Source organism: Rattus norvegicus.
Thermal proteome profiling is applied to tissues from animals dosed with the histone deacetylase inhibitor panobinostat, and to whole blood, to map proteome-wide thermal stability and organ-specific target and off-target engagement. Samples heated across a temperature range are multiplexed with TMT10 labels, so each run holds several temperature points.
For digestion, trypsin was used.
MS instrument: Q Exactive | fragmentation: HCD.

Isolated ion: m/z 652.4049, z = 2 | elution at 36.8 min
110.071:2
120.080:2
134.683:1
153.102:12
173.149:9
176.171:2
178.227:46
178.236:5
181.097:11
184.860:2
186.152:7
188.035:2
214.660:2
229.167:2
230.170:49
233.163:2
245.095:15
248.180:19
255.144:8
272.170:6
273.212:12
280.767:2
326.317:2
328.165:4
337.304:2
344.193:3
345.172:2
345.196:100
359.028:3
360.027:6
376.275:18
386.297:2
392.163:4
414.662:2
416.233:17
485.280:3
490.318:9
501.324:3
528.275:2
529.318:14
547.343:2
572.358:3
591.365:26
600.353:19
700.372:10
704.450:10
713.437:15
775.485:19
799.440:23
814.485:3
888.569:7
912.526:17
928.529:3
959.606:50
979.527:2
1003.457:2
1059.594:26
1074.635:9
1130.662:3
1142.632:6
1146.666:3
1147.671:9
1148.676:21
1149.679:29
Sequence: [TMT6plex]-N[Deamidated]AIAITNK[TMT6plex] (99%)
Mods: a TMT 6/10/11-plex tag on the N-terminus, deamidation on N1 and a TMT 6/10/11-plex tag on K8
Calculated monoisotopic mass: 1302.7913 Da
Precursor error: +3.0 ppm
Explained intensity: 50%
Protein match: Small ArfGAP 1 (Smap1, M0RC57)
Residues: 234-241
Organism: Rattus norvegicus
Measured neutral mass: 1302.795 Da
Ion assignments:
m/z 230.170: intact tag
m/z 345.196: b1
m/z 376.275: y1
m/z 416.233: b2
m/z 490.318: y2
m/z 501.324: a3
m/z 529.318: b3
m/z 572.358: a4
m/z 591.365: y3
m/z 600.353: b4
m/z 704.450: y4
m/z 713.437: b5
m/z 775.485: y5
m/z 814.485: b6
m/z 888.569: y6
m/z 928.529: b7
m/z 959.606: y7